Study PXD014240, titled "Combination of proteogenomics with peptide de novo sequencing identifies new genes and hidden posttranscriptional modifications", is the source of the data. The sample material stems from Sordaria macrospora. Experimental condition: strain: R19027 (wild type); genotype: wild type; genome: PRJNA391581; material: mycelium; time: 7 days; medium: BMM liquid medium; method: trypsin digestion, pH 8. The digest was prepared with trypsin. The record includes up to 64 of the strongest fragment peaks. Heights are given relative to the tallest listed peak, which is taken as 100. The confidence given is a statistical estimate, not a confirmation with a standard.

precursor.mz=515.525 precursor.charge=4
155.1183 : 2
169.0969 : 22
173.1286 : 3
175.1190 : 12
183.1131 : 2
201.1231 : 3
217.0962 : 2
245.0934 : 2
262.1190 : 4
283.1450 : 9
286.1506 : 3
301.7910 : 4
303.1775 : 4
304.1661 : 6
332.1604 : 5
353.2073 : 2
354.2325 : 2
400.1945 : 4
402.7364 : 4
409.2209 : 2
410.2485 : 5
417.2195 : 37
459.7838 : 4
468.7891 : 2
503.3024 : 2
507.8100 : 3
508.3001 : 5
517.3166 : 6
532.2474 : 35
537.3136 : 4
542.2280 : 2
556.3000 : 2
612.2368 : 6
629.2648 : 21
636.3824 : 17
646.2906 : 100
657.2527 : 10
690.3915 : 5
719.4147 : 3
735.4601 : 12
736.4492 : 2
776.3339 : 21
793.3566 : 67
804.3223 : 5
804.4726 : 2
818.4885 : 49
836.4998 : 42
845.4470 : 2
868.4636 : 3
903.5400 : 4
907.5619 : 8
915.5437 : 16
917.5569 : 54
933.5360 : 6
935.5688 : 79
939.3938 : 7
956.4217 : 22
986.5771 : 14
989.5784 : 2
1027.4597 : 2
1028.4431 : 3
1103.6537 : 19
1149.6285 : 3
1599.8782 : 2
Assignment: KVTHAVVTVPAYFNDNQR
Probability: 0.99
Modified residues: none
Monoisotopic mass: 2058.0647 Da
Explained intensity: 80%
Bond coverage: 12 of 17
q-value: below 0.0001
Source protein: Endoplasmic reticulum chaperone BiP (SMACR_06157, A0A8S8ZYZ2)
Protein's organism: Sordaria macrospora
Residues the ladder does not order: K1-A5, V7-T8
Explained peaks:
internal PA 169.0969
internal VT-CO 173.1286
y1 175.1190
internal VT-H2O 183.1131
internal VT 201.1231
internal FN 262.1190
y2-NH3 286.1506
y2 303.1775
internal PAY 332.1604
y3-NH3 400.1945
internal VTHA 409.2209
y3 417.2195
b10-H2O^2 507.8100
b10-NH3^2 508.3001
y4 532.2474
b5 537.3136
y5-NH3 629.2648
b6 636.3824
y5 646.2906
y6-NH3 776.3339
y6 793.3566
b8-H2O 818.4885
b8 836.4998
b9-H2O 917.5569
b9 935.5688
y7-NH3 939.3938
y7 956.4217
y8 1027.4597
b11 1103.6537